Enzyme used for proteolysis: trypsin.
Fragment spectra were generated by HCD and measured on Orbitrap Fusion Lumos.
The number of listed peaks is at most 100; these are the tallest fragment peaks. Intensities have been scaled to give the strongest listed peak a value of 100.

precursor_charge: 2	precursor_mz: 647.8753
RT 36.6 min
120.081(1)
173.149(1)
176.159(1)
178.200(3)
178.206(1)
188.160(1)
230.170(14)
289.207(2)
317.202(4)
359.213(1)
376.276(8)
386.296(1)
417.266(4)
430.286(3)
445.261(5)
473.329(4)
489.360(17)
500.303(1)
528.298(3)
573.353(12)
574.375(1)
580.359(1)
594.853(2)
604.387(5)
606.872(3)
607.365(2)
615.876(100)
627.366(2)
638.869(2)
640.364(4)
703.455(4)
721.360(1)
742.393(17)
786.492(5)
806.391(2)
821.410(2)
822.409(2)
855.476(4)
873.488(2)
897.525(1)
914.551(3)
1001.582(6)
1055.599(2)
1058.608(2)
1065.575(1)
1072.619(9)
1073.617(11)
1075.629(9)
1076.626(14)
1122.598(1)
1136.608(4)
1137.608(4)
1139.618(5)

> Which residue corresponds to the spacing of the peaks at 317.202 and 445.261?
The two peaks differ by 128.059; this matches glutamine (Q), residue mass 128.059.

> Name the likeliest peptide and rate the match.
(tmt)-SQM(ox)VDLK(tmt)
Assignment confidence: 0.99

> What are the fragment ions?
230.170 -> whole tag | 289.207 -> a1 | 317.202 -> b1 | 376.276 -> y1 | 417.266 -> a2 | 445.261 -> b2 | 489.360 -> y2 | 528.298 -> b3-CH4SO | 604.387 -> y3 | 615.876 -> parent-CH4SO++ | 627.366 -> b4-CH4SO | 638.869 -> parent-H2O++ | 703.455 -> y4 | 742.393 -> b5-CH4SO | 786.492 -> y5-CH4SO | 806.391 -> b5 | 855.476 -> b6-CH4SO | 914.551 -> y6-CH4SO

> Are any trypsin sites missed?
Zero.

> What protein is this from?
F-box only protein 6 (Fbxo6, Q9QZN4), residues 134 to 140.

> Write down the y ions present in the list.
y1, y2, y3 and y4.

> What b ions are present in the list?
b1, b2 and b5.